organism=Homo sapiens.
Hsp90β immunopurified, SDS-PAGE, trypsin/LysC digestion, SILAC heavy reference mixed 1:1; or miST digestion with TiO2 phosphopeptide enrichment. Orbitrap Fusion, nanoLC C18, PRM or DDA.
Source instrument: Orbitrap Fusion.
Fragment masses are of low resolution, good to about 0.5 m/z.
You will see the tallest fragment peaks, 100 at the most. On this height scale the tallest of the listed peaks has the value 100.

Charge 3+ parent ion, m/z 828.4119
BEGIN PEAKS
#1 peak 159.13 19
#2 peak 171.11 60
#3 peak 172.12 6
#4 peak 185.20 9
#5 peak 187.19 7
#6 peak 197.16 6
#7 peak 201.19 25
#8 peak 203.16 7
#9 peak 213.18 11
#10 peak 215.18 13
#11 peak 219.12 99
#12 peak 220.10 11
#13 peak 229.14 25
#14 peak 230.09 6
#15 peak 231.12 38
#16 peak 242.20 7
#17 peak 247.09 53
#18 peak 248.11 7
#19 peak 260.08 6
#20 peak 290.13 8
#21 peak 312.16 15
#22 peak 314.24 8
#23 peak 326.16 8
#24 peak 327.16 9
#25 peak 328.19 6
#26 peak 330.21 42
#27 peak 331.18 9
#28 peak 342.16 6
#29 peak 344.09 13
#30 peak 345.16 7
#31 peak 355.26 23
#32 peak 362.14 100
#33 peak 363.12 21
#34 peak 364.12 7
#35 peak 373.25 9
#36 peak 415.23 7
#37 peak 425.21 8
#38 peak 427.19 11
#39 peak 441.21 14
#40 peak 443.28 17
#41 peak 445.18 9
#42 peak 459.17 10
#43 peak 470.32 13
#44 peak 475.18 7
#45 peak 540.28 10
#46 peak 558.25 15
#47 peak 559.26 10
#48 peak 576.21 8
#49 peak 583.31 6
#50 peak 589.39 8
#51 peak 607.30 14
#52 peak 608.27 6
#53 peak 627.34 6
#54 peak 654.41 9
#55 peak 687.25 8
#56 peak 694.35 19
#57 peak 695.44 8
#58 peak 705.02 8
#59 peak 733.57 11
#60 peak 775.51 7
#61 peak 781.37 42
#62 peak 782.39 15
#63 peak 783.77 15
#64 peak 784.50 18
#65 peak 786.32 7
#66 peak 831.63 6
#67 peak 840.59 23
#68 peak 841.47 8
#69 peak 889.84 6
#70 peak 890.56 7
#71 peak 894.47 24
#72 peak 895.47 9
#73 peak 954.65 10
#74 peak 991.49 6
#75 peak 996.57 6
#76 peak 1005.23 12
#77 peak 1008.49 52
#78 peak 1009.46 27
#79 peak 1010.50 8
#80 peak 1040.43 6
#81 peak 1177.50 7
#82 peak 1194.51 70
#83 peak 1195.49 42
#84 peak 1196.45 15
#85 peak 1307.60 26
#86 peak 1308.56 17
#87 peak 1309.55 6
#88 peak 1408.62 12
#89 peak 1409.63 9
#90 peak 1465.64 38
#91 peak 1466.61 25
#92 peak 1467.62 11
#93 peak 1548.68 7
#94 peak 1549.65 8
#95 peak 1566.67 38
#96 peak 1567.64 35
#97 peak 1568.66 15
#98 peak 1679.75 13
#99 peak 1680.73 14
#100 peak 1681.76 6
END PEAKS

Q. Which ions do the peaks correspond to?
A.
  362.14 b3
  219.12 a2
  1194.51 y10
  247.09 b2
  1008.49 y9
  781.37 y7
  1195.49 y10+i
  1465.64 y13
  1566.67 y14
  1567.64 y14+i
  1009.46 y9+i
  1307.60 y11
  1466.61 y13+i
  894.47 y8
  355.26 y3
  840.59 y15²⁺
  363.12 b3+i
  159.13 W immonium
  694.35 y6
  1308.56 y11+i
  782.39 y7+i
  783.77 y14²⁺
  558.25 b5-H2O
  1680.73 y15+i
  607.30 y5
  1679.75 y15
  470.32 y4
  344.09 b3-H2O
  1408.62 y12
  1005.23 y18²⁺
  733.57 y13²⁺
  459.17 b8²⁺
  954.65 y17²⁺
  654.41 y11²⁺
  1409.63 y12+i
  695.44 y6+i
  576.21 b5
  687.25 b6-H2O
  705.02 y12²⁺
  475.18 b4
  1177.50 y10-NH3
  991.49 y9-NH3
  608.27 y5+i
  889.84 y16²⁺

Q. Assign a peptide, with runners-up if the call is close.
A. DMDLTEVITGTLWNLSSHDSIK[Label:13C(6)15N(2)]
How sure: high, 99%
Other contenders: none in contention

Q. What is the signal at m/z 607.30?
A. Ion: y5. m/z: 607.30. Corresponds to the last 5 residues (HDSIK), charge 1+.

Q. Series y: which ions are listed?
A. y3, y4, y5, y6, y7, y8, y9, y10, y11, y12, y13, y14, y15, y16, y17 and y18.

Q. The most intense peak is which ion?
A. What appears at m/z 362.14 is b3, namely the first 3 residues (DMD), charge 1+.